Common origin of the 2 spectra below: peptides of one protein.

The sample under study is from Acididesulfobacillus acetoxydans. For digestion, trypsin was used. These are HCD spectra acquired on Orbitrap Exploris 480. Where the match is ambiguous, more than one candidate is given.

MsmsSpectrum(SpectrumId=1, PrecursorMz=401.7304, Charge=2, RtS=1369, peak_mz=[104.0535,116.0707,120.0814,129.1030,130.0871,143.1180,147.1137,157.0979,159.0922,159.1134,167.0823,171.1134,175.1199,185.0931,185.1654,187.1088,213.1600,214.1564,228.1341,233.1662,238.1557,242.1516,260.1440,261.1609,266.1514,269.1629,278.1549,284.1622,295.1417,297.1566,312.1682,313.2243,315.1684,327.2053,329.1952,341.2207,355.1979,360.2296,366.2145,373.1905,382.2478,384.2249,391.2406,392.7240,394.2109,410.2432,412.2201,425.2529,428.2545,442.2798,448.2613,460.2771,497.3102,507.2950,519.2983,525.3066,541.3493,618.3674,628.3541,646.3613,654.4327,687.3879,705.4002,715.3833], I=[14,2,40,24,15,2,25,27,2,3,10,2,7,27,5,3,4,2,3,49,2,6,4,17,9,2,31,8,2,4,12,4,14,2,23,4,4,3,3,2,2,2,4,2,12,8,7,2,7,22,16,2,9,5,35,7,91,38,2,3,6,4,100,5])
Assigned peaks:
- 104.0535: Imm-M
- 129.1030: y1-H2O
- 130.0871: y1-NH3
- 143.1180: int VA-CO
- 147.1137: y1
- 157.0979: a2
- 159.1134: int SV-CO
- 167.0823: b2-H2O
- 171.1134: int VA
- 185.0931: b2
- 187.1088: int SV
- 228.1341: int VAG
- 242.1516: int AGI
- 260.1440: y2-H2O
- 266.1514: b3-H2O
- 278.1549: y2
- 284.1622: b3
- 315.1684: int SVAG
- 327.2053: a4
- 341.2207: int VAGI
- 355.1979: b4
- 373.1905: int AGIM
- 384.2249: a5
- 391.2406: y3
- 392.7240: parent-H2O++
- 394.2109: b5-H2O
- 412.2201: b5
- 448.2613: y4
- 497.3102: a6
- 507.2950: b6-H2O
- 519.2983: y5
- 525.3066: b6
- 618.3674: y6
- 687.3879: y7-H2O
- 705.4002: y7
Leading candidate: PSVAGIMK (99%)

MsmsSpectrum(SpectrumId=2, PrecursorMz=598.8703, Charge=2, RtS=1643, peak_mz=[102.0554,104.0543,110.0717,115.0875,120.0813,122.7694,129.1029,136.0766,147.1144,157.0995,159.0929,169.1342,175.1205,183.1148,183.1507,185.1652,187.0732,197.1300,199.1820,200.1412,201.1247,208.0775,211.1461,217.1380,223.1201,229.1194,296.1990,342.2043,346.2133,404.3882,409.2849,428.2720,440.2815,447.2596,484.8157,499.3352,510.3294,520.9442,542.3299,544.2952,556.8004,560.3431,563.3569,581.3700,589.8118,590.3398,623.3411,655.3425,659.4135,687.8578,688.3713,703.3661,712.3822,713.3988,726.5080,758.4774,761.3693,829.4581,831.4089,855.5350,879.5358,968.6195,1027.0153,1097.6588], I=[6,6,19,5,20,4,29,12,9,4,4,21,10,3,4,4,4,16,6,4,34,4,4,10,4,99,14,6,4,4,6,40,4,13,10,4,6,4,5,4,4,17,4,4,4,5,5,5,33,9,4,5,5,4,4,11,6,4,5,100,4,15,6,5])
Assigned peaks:
- 102.0554: Imm-E
- 129.1029: y1-H2O
- 147.1144: y1
- 169.1342: int PV-CO
- 183.1507: int LP-CO
- 197.1300: int PV
- 201.1247: a2
- 211.1461: int LP
- 229.1194: b2
- 296.1990: int PVV
- 342.2043: b3
- 346.2133: y3
- 409.2849: int LPVV
- 428.2720: y8++
- 447.2596: y4
- 484.8157: y9++
- 510.3294: int PVVLT
- 542.3299: y5-H2O
- 560.3431: y5
- 581.3700: int PVVLTA
- 659.4135: y6
- 758.4774: y7
- 855.5350: y8
- 968.6195: y9
- 1097.6588: y10
Leading candidate: VELPVVLTAQK (99%)

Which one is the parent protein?
Electron transfer flavoprotein subunit beta (DEACI_0459, A0A8S0X370).

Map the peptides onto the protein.
VELPVVLTAQK (168-178), PSVAGIMK (188-195).

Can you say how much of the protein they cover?
Out of 257 residues, 19; that is 7%.